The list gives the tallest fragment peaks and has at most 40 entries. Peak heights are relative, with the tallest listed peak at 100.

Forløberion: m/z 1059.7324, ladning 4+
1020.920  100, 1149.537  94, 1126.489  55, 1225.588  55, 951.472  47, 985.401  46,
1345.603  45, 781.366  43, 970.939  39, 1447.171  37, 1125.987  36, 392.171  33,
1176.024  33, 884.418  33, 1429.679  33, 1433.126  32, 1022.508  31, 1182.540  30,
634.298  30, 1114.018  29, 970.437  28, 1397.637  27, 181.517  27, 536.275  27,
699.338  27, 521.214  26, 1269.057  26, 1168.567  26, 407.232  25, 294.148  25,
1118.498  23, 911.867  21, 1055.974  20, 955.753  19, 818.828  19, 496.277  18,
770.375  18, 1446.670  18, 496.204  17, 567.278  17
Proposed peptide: MDQMQHSEGRGDTYWFAPIVADAEAGFGGNLNAYELM[+15.9949]K (fairly confident, 90%)
Formula: C185H271N49O60S3; Precursor error: +4.3 ppm; Share of listed intensity explained: 42%; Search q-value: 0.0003; Precursor neutral mass: 4234.900 Da; Order not fixed by the main ion series: M1-Y14, P18-I19, V20-A25, G26-F27, G29-L31, M37-K38
Ion assignments: 294.148 y2, 407.232 y3, 496.277 int PIVAD, 536.275 y4, 699.338 y5, 770.375 y6, 818.828 b14(2+), 884.418 y7, 911.867 b15(2+), 985.401 b16(2+), 1020.920 b17(2+), 1125.987 b19(2+), 1126.489 b19(2+) isotope, 1168.567 y10, 1225.588 y11, 1429.679 y13

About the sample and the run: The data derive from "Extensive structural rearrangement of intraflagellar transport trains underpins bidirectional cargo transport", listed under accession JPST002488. The sample was sourced from Chlamydomonas reinhardtii. Experimental condition: strain: CC-4422 (dhc1b-3, mt+); genotype: dhc1b-3 temperature-sensitive dynein-2 heavy chain mutant; material: cilia; treatment: 34 °C for 10 hours, in situ DSSO cross-linking; medium: Tris-acetate-phosphate (TAP); extract: DSSO cross-linked peptides, size exclusion chromatography fraction; fraction: SEC B2. For digestion, trypsin was used. Data were collected on Orbitrap Eclipse.